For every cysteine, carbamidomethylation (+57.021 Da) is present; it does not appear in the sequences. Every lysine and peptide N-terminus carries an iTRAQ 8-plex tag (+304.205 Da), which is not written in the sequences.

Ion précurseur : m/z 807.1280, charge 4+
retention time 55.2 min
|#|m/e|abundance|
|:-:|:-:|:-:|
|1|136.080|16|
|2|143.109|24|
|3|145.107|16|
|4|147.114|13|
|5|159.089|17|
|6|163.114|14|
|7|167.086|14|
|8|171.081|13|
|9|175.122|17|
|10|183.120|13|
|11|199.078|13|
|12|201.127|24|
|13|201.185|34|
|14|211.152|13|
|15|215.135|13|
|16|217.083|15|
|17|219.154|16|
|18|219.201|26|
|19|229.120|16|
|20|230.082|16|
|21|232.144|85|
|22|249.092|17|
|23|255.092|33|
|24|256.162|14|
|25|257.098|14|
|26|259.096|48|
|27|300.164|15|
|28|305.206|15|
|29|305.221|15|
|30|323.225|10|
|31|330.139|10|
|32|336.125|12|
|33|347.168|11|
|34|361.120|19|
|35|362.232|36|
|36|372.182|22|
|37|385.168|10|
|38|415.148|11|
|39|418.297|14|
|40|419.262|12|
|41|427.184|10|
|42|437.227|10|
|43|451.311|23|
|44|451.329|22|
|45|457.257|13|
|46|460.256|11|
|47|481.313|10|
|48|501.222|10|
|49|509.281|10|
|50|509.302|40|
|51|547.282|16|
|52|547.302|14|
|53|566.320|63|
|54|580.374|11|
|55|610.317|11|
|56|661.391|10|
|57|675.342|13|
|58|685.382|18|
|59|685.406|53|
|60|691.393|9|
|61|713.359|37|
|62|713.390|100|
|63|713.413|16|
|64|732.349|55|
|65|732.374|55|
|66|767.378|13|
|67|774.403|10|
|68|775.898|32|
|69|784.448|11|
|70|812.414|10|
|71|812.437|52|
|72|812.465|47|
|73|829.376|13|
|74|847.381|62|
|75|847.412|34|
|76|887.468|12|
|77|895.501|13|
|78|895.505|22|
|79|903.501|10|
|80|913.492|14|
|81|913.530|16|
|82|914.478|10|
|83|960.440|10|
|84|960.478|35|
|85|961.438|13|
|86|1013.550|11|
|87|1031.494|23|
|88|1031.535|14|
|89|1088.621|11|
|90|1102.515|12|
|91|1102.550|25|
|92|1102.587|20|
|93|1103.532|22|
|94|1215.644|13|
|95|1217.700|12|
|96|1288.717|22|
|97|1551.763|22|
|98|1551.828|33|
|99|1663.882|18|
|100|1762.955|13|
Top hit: GFGFVTM(ox)SSETDMNDAIAALDGQSLDGR (prob. 0.70); GFGFVTMSSETDM(ox)NDAIAALDGQSLDGR (prob. 0.30)
Protein match: RRM domain-containing protein (Ahy_B01g054087, A0A445AT93)
Residues: 273-300
Protein's organism: Arachis hypogaea
Measured neutral mass: 3224.483 Da
Ions assigned for the first candidate:
175.122: y1
232.144: y2
347.168: y3
460.256: y4
547.282: y5
675.342: y6
732.374: y7
847.381: y8
960.478: y9
1031.494: y10
1102.550: y11
1215.644: y12
362.232: b1
509.302: b2
566.320: b3
713.390: b4
812.465: b5
913.492: b6
330.139: y3-NH3
829.376: y8-H2O
895.501: b6-H2O
481.313: a2
336.125: int(TM(ox)S)
361.120: int(DMN)

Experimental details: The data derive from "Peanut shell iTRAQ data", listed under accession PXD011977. This sample is of Arachis hypogaea origin. The enzyme used for digestion was trypsin. The data come from TripleTOF 5600.